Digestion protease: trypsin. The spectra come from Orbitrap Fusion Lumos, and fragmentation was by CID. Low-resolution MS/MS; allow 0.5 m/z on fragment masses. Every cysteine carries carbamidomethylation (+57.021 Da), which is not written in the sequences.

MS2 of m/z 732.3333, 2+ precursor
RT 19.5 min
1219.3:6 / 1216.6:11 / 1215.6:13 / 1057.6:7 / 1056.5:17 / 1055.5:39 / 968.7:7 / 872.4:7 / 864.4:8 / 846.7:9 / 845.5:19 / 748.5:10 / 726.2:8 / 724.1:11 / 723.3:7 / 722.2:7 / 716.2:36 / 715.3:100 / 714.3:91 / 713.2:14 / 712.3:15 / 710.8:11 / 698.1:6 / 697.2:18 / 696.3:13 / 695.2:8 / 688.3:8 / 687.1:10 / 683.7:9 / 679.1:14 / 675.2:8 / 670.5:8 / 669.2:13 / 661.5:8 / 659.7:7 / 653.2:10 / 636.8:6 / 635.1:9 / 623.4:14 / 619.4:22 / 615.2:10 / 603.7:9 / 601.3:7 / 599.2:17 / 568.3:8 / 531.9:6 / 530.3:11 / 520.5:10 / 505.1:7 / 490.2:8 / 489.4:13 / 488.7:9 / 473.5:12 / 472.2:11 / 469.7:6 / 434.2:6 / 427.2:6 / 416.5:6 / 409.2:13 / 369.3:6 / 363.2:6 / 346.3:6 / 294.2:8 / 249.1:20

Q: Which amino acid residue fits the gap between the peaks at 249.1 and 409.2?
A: The distance between the peaks is 160.1, which fits the residue mass of cysteine (C) with carbamidomethylation, 160.0.

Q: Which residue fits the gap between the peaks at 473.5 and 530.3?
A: Spacing 56.8 -> glycine (G), residue mass 57.0.

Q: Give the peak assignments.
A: b2+ (249.1), b3+ (409.2), y4+ (473.5), y5+ (530.3), b5-H2O+ (601.3), b5+ (619.4), prec-H2O++ (723.3), b6+ (748.5), y8+ (845.5), y8+ isotope (846.7), y10+ (1055.5), y10+ isotope (1056.5), y11+ (1215.6), y11+ isotope (1216.6)

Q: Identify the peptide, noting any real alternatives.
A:
- TM[+15.9949]CPIEGEGNIAR: high

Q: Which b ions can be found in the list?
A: b2, b3, b5 and b6.

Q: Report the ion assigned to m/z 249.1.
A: The ion b2+ gives the peak at m/z 249.1; it corresponds to the first 2 residues (TM), charge 1+.